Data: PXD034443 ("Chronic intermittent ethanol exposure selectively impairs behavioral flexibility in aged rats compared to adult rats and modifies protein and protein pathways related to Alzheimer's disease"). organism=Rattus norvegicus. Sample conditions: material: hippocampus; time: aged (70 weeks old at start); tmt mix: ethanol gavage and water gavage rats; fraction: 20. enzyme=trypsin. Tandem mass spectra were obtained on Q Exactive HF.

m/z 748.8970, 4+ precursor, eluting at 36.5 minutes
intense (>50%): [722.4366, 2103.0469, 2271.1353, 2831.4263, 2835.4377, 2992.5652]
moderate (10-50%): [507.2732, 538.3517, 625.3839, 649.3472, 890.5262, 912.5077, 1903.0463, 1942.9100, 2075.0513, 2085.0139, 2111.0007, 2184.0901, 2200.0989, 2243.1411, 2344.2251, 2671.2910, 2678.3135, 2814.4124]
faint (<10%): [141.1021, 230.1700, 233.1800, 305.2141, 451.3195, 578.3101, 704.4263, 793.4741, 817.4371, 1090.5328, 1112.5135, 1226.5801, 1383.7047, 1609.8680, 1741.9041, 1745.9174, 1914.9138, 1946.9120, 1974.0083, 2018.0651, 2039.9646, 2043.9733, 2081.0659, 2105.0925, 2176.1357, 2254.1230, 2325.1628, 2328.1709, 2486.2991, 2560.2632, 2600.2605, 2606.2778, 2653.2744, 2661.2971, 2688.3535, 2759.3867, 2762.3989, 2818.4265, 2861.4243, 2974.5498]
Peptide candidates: no peptide assigned